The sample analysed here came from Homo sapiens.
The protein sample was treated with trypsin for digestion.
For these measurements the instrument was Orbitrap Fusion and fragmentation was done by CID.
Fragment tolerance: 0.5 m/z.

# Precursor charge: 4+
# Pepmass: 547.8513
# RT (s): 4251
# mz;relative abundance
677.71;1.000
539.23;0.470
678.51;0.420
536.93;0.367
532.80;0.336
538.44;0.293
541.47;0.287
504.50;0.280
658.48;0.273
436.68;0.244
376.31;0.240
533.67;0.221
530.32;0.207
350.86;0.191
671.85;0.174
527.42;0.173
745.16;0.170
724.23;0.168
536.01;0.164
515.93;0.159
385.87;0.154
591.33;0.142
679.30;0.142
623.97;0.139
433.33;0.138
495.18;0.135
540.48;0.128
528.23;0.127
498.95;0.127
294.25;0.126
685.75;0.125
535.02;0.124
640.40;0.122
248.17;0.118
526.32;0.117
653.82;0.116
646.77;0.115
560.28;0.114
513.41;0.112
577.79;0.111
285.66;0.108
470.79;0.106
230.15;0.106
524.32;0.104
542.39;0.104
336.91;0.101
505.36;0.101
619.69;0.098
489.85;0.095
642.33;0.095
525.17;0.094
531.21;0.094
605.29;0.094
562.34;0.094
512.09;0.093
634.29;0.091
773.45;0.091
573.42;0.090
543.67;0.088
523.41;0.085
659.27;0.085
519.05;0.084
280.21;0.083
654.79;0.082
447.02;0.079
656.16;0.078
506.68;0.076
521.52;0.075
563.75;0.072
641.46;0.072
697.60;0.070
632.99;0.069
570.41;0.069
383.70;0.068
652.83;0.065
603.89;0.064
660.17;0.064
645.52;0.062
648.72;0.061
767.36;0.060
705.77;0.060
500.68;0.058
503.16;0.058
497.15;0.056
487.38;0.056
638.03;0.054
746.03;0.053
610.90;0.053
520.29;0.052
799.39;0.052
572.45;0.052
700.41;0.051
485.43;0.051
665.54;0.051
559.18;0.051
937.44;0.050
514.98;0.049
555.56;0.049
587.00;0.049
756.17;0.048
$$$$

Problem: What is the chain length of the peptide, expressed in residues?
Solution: Residue count: 12.

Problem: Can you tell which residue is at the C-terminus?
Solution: K, that is, lysine.

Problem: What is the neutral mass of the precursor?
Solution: Result 2187.376 Da; calc: (m/z − 1.00728) × 4.

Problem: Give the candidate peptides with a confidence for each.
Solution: [TMT6plex]-K[TMT6plex]LPK[TMT6plex]PSATSSQK[TMT6plex], 99%

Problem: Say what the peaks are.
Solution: 350.86 = b2^2+, 376.31 = y1, 487.38 = y2-17, 543.67 = precursor-18^4+, 573.42 = y3-18, 591.33 = y3, 705.77 = b7^2+, 745.16 = y10^2+, 756.17 = b8^2+, 937.44 = y7

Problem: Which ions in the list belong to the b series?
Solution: b2, b7 and b8.

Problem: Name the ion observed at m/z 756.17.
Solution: At m/z 756.17 the ion is b8^2+, which denotes the first 8 residues (KLPKPSAT), charge 2+.